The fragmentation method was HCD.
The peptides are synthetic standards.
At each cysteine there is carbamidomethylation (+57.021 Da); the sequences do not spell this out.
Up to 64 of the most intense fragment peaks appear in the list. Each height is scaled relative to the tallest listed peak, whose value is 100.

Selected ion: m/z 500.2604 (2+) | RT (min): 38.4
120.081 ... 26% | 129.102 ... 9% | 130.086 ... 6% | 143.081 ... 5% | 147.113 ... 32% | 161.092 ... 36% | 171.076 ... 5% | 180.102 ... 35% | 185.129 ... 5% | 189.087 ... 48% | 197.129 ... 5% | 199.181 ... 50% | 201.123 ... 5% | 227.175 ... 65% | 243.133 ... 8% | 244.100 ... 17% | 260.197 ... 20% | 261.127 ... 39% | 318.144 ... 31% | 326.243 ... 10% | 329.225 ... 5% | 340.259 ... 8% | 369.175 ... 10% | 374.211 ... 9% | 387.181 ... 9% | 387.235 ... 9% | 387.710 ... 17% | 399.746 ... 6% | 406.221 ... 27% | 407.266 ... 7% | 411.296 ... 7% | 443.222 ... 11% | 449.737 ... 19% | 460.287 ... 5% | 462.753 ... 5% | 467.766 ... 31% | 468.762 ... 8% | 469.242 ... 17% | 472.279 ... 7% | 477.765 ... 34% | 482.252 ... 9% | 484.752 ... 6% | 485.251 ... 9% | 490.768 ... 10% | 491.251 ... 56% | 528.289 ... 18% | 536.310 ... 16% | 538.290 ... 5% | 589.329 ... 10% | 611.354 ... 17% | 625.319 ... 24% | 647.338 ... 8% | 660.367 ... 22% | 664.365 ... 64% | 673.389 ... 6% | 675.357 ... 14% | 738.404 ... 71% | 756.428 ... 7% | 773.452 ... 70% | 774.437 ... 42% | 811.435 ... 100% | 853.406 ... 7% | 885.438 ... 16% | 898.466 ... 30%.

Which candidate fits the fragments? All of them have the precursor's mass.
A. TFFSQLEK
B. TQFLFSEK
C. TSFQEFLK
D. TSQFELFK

Option: C; peptide: TSFQEFLK.

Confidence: 99%
Interpreted peaks: y_1 147.113, y_2 260.197, y_3 407.266, y_4 536.310, y_5 664.365, y_6 811.435, y_6^2 406.221, y_7 898.466, y_7^2 449.737, b_2 189.087, b_7 853.406, y_1-H2O 129.102, y_1-NH3 130.086, y_5-NH3 647.338, b_2-H2O 171.076, b_3-H2O 318.144, a_2 161.092, precursor-H2O^2 491.251, Imm-F 120.081